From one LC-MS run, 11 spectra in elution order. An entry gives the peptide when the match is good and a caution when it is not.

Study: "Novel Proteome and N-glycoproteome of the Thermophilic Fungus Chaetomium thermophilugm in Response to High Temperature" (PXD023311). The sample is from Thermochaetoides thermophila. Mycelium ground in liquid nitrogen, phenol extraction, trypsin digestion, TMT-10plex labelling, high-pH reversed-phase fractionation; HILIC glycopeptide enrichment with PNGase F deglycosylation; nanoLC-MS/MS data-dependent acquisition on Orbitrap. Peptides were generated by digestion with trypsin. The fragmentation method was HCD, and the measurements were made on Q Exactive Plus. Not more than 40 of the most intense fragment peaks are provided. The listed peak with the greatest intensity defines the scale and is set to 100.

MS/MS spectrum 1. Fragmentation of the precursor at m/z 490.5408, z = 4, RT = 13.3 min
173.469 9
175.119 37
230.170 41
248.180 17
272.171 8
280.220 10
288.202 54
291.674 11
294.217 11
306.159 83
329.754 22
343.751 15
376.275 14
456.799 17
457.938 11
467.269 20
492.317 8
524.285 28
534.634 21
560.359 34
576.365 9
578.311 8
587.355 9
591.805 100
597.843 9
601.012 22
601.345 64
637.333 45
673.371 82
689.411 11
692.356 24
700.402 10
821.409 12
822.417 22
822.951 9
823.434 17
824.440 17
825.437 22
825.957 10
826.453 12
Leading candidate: [TMT6plex]-K[TMT6plex]VPEAPAPEPSK[TMT6plex], carrying a sodium ion in place of a proton (+21.982 Da) at an undetermined site (prob. 90%)
Annotation: intact tag at 230.170, y(3)-NH3^2 at 272.171, b(1)^2 at 294.217, b(2)^2 at 343.751, y(1) at 376.275, b(4)^2 at 456.799, b(5)^2 at 492.317, y(8)^2 at 524.285, y(3) at 560.359, b(7)^2 at 576.365, y(10)^2 at 637.333, b(9)^2 at 700.402

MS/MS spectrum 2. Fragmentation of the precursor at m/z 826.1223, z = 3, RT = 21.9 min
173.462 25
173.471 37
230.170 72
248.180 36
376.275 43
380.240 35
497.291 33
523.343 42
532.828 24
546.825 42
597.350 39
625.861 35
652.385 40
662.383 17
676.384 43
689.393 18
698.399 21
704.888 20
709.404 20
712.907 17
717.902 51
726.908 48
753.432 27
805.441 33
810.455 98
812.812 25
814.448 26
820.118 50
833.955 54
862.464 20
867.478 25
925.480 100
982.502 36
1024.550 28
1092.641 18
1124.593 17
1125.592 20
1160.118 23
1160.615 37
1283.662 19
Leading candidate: [TMT6plex]-K[TMT6plex]D[Carbamidomethyl]FSVTGTTVDGTEFK[TMT6plex] (prob. 90%)
Mods: a TMT 6/10/11-plex tag on the N-terminus, a TMT 6/10/11-plex tag on K1, carbamidomethylation on D2 and a TMT 6/10/11-plex tag on K16
Calculated mass: 2475.3466 Da
Annotation: intact tag at 230.170, y(1) at 376.275, b(2)^2 at 380.240, b(4)^2 at 497.291, y(2) at 523.343, b(5)^2 at 546.825, b(6)^2 at 597.350, b(7)^2 at 625.861, y(3) at 652.385, b(8)^2 at 676.384, b(9)-H2O^2 at 717.902, b(9)^2 at 726.908, y(4) at 753.432, y(5) at 810.455, parent-H2O^3 at 820.118, b(11)^2 at 833.955, b(12)^2 at 862.464, y(6) at 925.480, y(7) at 1024.550, b(5) at 1092.641, y(8) at 1125.592, y(10) at 1283.662

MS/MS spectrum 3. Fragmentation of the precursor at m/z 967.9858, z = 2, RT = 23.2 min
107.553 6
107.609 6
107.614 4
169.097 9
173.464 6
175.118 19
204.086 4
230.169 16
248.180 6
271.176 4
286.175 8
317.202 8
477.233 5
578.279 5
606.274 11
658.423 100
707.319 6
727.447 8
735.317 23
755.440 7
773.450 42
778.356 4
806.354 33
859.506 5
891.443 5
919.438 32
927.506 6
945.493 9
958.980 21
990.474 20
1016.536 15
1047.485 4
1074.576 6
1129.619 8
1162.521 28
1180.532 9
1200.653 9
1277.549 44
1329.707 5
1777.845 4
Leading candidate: [TMT6plex]-SC[Carbamidomethyl]EEAIAGDN[Deamidated]SGLLLR (prob. 99%)
Mods: a TMT 6/10/11-plex tag on the N-terminus, carbamidomethylation on C2 and deamidation on N10
Calculated mass: 1933.9618 Da
Annotation: y(1) at 175.118, intact tag at 230.169, y(2)-NH3 at 271.176, b(1) at 317.202, b(2) at 477.233, a(3) at 578.279, b(3) at 606.274, y(6) at 658.423, a(4) at 707.319, b(4) at 735.317, y(7)-H2O at 755.440, y(7) at 773.450, a(5) at 778.356, b(5) at 806.354, a(6) at 891.443, b(6) at 919.438, y(9) at 945.493, parent-H2O^2 at 958.980, b(7) at 990.474, y(10) at 1016.536, y(11) at 1129.619, b(9) at 1162.521, y(12) at 1200.653, b(10) at 1277.549, y(13) at 1329.707

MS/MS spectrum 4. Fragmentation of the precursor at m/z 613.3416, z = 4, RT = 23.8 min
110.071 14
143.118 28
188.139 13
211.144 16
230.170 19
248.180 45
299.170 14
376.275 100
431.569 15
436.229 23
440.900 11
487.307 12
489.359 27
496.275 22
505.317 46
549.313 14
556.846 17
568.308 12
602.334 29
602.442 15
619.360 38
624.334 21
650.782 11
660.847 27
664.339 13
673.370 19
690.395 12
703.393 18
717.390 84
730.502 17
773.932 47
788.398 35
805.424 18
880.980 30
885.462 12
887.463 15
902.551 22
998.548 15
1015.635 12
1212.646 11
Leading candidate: [TMT6plex]-LQH[Carbamidomethyl]IDGPSWLIVDANEK[TMT6plex] (prob. 50%); alternatively [TMT6plex]-LQHID[Carbamidomethyl]GPSWLIVDANEK[TMT6plex] (prob. 15%)
Annotation (first sequence): immonium H at 110.071, intact tag at 230.170, y(1) at 376.275, QH[Carbamidomethyl]I internal at 436.229, y(2)-H2O at 487.307, y(2) at 505.317, y(3)-NH3 at 602.334, y(3) at 619.360, b(9)^2 at 660.847, y(4)-NH3 at 673.370, y(4) at 690.395, b(10)^2 at 717.390, b(11)^2 at 773.932, y(5)-NH3 at 788.398, y(5) at 805.424, b(13)^2 at 880.980, y(6)-NH3 at 887.463

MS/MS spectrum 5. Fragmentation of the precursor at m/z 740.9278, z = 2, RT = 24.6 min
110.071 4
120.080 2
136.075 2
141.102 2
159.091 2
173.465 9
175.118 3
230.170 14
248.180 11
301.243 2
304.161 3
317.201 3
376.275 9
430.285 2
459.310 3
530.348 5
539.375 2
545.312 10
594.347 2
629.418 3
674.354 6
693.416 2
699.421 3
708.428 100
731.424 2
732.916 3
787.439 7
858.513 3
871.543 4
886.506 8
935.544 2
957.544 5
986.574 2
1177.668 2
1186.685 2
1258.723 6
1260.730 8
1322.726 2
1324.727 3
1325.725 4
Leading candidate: [TMT6plex]-SLDELVAM[Oxidation]K[TMT6plex] with an M+1 precursor (prob. 99%)
Mods: a TMT 6/10/11-plex tag on the N-terminus, oxidation on M8 and a TMT 6/10/11-plex tag on K9
Calculated mass: 1478.8420 Da
Annotation: intact tag at 230.170, b(1) at 317.201, y(1) at 376.275, b(2) at 430.285, y(2)-CH4SO at 459.310, y(3)-CH4SO at 530.348, b(3) at 545.312, y(3) at 594.347, y(4)-CH4SO at 629.418, b(4) at 674.354, y(4) at 693.416, parent-CH4SO^2 at 708.428, parent-H2O^2 at 731.424, b(5) at 787.439, a(6) at 858.513, y(6)-CH4SO at 871.543, b(6) at 886.506, y(6) at 935.544, b(7) at 957.544, y(7)-CH4SO at 986.574

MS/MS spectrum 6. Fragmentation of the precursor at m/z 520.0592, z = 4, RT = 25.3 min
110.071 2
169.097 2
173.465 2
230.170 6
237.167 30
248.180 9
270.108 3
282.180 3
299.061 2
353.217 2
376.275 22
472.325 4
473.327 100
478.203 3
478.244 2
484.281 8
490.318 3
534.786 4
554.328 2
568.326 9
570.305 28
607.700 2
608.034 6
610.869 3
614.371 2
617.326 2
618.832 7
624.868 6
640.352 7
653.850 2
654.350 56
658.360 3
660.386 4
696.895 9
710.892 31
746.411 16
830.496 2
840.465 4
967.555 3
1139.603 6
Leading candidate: [TMT6plex]-DPAH[Carbamidomethyl]FTIAPALAIPK[TMT6plex] (prob. 45%); alternatively [TMT6plex]-D[Carbamidomethyl]PAHFTIAPALAIPK[TMT6plex] (prob. 30%)
Annotation (first sequence): immonium H at 110.071, PA internal at 169.097, intact tag at 230.170, y(2)^2 at 237.167, IAP internal at 282.180, IAPA internal at 353.217, y(1) at 376.275, y(2) at 473.327, b(6)^2 at 478.244, b(7)^2 at 534.786, b(8)^2 at 570.305, b(9)^2 at 618.832, b(10)^2 at 654.350, b(11)^2 at 710.892, b(12)^2 at 746.411, b(8) at 1139.603

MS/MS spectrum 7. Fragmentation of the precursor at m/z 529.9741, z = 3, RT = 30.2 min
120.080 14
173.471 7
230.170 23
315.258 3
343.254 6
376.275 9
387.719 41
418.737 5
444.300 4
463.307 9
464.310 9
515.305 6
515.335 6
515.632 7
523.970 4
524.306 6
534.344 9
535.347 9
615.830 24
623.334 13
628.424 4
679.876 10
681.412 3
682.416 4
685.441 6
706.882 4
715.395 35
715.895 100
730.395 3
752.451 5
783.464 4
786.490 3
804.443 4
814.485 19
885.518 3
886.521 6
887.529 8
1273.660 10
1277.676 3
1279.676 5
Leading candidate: [TMT6plex]-LTALGEAFASK[TMT6plex], carrying a sodium ion in place of a proton (+21.982 Da) at an undetermined site (prob. 90%)
Annotation: immonium F at 120.080, intact tag at 230.170, a(1) at 315.258, b(1) at 343.254, y(1) at 376.275, b(2) at 444.300, y(2) at 463.307, b(3) at 515.335, parent-H2O^3 at 523.970, parent-H2O^3 13C at 524.306, y(3) at 534.344, y(10)^2 at 623.334, b(4) at 628.424, y(4) at 681.412, b(5) at 685.441, y(5) at 752.451

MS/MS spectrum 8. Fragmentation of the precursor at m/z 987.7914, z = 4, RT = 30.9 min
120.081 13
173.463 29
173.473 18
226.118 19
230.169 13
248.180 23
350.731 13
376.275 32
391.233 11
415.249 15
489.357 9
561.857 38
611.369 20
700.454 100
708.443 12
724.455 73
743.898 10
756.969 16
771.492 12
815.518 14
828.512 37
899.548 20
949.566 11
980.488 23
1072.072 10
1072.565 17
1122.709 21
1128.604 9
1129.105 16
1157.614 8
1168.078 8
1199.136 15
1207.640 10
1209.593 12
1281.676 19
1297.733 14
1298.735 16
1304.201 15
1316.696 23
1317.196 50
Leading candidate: [TMT6plex]-DHQPARPNLLN[Deamidated]GTAEDIFDTPPPVPPLPQTIK[TMT6plex] (prob. 75%); alternatively [TMT6plex]-DHQPARPN[Deamidated]LLNGTAEDIFDTPPPVPPLPQTIK[TMT6plex] (prob. 10%)
Annotation (first sequence): immonium F at 120.081, intact tag at 230.169, y(4)-H2O^2 at 350.731, y(1) at 376.275, PPPV internal at 391.233, y(2) at 489.357, y(8)^2 at 561.857, y(4)-H2O at 700.454, y(11)^2 at 708.443, b(11)^2 at 743.898, y(12)^2 at 756.969, y(5) at 815.518, b(16)^2 at 980.488, y(8) at 1122.709, b(19)^2 at 1168.078, b(20)-H2O^2 at 1209.593

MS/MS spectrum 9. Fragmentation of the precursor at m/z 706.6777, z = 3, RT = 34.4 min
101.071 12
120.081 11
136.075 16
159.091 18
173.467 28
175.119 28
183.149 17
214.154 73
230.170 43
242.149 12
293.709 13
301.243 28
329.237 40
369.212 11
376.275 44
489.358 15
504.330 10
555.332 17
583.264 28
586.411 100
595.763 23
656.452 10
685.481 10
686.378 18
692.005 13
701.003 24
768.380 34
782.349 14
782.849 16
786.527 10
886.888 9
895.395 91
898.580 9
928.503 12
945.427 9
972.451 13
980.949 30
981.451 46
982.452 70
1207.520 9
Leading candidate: [TMT6plex]-VPEMLETIQQDMYNR with a sodium ion in place of a proton (+21.982 Da) (unlocalised) (prob. 40%)
Annotation: immonium Q at 101.071, immonium Y at 136.075, y(1) at 175.119, intact tag at 230.170, a(1) at 301.243, b(1) at 329.237, b(3) at 555.332, y(4) at 583.264, y(9)^2 at 595.763, b(4) at 686.378, parent-NH3^3 at 701.003, y(12)^2 at 782.349, y(12)^2 13C at 782.849, y(14)-NH3^2 at 886.888, y(14)^2 at 895.395, b(6) at 928.503

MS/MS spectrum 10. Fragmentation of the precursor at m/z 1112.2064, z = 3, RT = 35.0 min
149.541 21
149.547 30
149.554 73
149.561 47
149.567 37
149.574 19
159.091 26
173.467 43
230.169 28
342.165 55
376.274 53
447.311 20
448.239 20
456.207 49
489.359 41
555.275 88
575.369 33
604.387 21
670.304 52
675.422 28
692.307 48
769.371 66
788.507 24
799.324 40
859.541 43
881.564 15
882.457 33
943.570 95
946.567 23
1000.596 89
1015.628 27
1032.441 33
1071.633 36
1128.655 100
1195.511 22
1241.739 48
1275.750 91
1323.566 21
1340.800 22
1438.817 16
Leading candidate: [TMT6plex]-W[Dioxidation]EDPENYQNC[Carbamidomethyl]WLYPYGVALADLK[TMT6plex] (prob. 90%)
Mods: a TMT 6/10/11-plex tag on the N-terminus, dioxidation on W1, carbamidomethylation on C10 and a TMT 6/10/11-plex tag on K23
Calculated mass: 3333.6058 Da
Annotation: immonium W at 159.091, intact tag at 230.169, y(1) at 376.274, b(1) at 448.239, y(2) at 489.359, y(3) at 604.387, y(4) at 675.422, b(3) at 692.307, y(5) at 788.507, y(6) at 859.541, y(8) at 1015.628, b(6) at 1032.441, b(7) at 1195.511, y(10) at 1275.750, b(8) at 1323.566, y(11) at 1438.817

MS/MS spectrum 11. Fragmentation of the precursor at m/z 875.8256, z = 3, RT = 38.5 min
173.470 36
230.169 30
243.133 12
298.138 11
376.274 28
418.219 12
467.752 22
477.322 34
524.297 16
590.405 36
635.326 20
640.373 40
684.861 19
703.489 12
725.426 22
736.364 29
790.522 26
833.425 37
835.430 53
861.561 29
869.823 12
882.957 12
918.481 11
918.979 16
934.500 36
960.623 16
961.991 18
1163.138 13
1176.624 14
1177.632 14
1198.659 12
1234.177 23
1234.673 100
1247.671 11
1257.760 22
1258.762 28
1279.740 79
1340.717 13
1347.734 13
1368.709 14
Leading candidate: not identified